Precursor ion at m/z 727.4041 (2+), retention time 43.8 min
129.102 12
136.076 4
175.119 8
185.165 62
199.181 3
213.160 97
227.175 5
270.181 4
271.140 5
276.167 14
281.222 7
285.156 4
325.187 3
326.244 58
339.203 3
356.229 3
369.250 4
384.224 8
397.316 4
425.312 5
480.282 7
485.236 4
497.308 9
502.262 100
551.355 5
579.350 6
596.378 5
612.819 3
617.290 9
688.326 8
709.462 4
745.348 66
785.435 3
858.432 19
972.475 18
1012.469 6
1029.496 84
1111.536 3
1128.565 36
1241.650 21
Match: VILVGNLGADPETR (confident)
Modifications: none | Chemical formula: C63H108N18O21 | Theoretical neutral mass: 1452.7936 Da | Precursor mass error: +0.0 ppm | Intensity explained: 92% | Bond coverage: 11 of 13 | Stretches of unproven order: V1-I2, P11-E12
Annotation: 175.119: y1 | 185.165: a2 | 199.181: internal-IL-CO | 213.160: b2 | 227.175: internal-IL | 270.181: internal-LVG | 271.140: internal-VGN | 276.167: y2 | 285.156: internal-GNL | 326.244: b3 | 384.224: internal-LVGN | 397.316: a4 | 425.312: b4 | 485.236: y4-NH3 | 502.262: y4 | 579.350: b6-NH3 | 596.378: b6 | 612.819: y12-NH3²⁺ | 617.290: y5 | 688.326: y6 | 709.462: b7 | 745.348: y7 | 858.432: y8 | 972.475: y9 | 1012.469: y10-NH3 | 1029.496: y10 | 1111.536: y11-NH3 | 1128.565: y11 | 1241.650: y12

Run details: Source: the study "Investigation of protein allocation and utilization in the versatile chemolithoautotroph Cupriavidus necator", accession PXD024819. Organism: Cupriavidus necator H16. Sample conditions: strain: H16 (DSM 428); genome: GCA_000009285.2; material: whole cells; setting: chemostat steady state; medium: minimal medium, ammonium limitation (fructose carbon source); dilution rate: 0.20 per hour. Enzymatic digestion was performed using trypsin. The measurements used Q Exactive HF as the mass spectrometer and HCD for fragmentation.